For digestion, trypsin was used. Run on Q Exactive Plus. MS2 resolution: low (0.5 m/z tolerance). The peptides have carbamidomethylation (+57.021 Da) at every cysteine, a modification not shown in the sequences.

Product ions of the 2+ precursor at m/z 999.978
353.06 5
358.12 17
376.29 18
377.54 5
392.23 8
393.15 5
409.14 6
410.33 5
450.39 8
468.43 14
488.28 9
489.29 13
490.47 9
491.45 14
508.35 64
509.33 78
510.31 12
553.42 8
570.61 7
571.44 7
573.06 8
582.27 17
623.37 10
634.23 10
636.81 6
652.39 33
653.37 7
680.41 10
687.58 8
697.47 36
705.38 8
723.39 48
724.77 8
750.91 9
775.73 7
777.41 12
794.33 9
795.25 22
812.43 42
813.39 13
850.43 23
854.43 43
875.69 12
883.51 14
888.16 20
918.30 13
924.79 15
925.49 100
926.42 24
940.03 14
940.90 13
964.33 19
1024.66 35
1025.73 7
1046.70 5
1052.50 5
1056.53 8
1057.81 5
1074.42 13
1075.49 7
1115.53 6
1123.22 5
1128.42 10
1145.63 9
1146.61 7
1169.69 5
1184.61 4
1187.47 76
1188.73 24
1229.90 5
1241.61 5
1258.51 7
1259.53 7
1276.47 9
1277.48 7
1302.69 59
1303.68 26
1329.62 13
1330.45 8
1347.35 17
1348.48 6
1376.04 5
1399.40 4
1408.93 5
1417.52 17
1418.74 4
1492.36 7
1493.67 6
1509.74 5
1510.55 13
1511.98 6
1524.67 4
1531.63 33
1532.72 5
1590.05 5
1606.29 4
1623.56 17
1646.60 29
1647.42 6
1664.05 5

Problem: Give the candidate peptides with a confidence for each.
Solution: [-17.0265]-QIKDNDDYVAMAYIGTAK
Match confidence: secure

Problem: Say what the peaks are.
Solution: 376.29 y4; 489.29 y5; 652.39 y6; 723.39 y7; 854.43 y8; 925.49 y9; 1024.66 y10; 1187.47 y11; 1302.69 y12; 1417.52 y13; 1531.63 y14; 1646.60 y15; 888.16 y16(2+); 353.06 b3; 468.43 b4; 582.27 b5; 697.47 b6; 812.43 b7; 1074.42 b9; 1145.63 b10; 1276.47 b11; 1347.35 b12; 1510.55 b13; 1623.56 b14; 358.12 y4-H2O; 705.38 y7-H2O; 1169.69 y11-H2O; 450.39 b4-H2O; 680.41 b6-NH3; 794.33 b7-H2O; 795.25 b7-NH3; 1056.53 b9-H2O; 1128.42 b10-NH3; 1258.51 b11-H2O; 1329.62 b12-H2O; 1493.67 b13-NH3; 653.37 y6 13C; 813.39 b7 13C; 926.42 y9 13C; 1025.73 y10 13C; 1075.49 b9 13C; 1146.61 b10 13C; 1277.48 b11 13C; 1303.68 y12 13C; 1330.45 b12-H2O 13C; 1348.48 b12 13C; 1532.72 y14 13C; 1647.42 y15 13C

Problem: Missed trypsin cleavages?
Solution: The chain stayed uncut after K3, which makes 1.

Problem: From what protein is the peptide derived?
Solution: Methyl-accepting chemotaxis protein McpC (mcpC, P54576), residues 96 to 113.

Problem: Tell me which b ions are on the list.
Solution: b3, b4, b5, b6, b7, b9, b10, b11, b12, b13 and b14.